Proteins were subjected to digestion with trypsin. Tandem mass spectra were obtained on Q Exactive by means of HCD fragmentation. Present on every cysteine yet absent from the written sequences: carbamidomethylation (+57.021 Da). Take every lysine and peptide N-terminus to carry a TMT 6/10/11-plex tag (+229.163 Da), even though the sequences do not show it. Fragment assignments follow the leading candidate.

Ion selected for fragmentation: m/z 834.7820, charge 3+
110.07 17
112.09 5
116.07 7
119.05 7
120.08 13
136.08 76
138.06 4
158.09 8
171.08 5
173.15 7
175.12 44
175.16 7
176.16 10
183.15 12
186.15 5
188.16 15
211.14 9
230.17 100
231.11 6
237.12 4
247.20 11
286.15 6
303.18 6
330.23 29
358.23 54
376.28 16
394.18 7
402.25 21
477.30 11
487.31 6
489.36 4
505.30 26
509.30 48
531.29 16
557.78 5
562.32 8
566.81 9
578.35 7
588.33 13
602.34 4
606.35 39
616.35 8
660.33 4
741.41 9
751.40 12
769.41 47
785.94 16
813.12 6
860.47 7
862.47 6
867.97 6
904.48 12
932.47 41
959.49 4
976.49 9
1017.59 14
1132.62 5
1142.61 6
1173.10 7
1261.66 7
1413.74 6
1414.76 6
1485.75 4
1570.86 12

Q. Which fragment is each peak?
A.
175.12,y_1
303.18,y_2
402.25,y_3
531.29,y_4
660.33,y_5
1017.59,y_6
509.30,y_6^2
1132.62,y_7
566.81,y_7^2
1261.66,y_8
1570.86,y_11
785.94,y_11^2
358.23,b_1
505.30,b_2
606.35,b_3
769.41,b_4
932.47,b_5
1142.61,b_7
1485.75,b_10
158.09,y_1-NH3
286.15,y_2-NH3
588.33,b_3-H2O
751.40,b_4-H2O
330.23,a_1
477.30,a_2
578.35,a_3
741.41,a_4
904.48,a_5
183.15,internal-PL-CO
211.14,internal-PL
487.31,internal-KE
602.34,internal-EDK
616.35,internal-KEE
112.09,immonium R-NH3
120.08,immonium F
136.08,immonium Y
230.17,whole tag

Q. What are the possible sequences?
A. QFTYYPLVEDKEEVQR
ID confidence: 0.99

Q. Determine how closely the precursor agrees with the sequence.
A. Theory gives m/z 834.7809; the error is then +1.4 ppm.

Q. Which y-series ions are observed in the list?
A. y1, y2, y3, y4, y5, y6, y7, y8 and y11.

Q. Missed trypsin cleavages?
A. 1 (after K11).

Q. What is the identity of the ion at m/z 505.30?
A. That's b_2 at m/z 505.30, in other words the first 2 residues (QF), charge 1+.